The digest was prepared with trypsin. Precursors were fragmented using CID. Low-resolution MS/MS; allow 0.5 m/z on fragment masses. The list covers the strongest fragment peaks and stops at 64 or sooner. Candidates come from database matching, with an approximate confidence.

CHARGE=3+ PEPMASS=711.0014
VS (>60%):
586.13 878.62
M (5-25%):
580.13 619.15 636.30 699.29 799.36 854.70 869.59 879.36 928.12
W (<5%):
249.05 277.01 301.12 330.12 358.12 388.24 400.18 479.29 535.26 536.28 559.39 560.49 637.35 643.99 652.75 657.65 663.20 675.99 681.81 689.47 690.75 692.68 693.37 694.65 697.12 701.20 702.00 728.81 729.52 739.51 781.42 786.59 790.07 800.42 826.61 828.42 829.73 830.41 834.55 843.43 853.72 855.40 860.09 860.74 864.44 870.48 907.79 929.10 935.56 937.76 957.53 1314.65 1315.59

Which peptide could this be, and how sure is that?
* EFVPSDGLDKDEYTFSPGK, 0.99

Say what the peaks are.
y4+ = 388.24; y5+ = 535.26; y6+ = 636.30; y7+ = 799.36; y11++ = 643.99; y13++ = 728.81; y14++ = 786.59; y15++ = 829.73; y16++ = 878.62; y17++ = 928.12; y16-H2O+++ = 580.13; b3-H2O+ = 358.12; b12-H2O+ = 1314.65; y10++ or y16+++ = 586.13; y17+++ or y6-NH3+ = 619.15; y5+ 13C = 536.28; y6+ 13C = 637.35; y7+ 13C = 800.42

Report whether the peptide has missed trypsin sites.
The peptide has 1, after K10.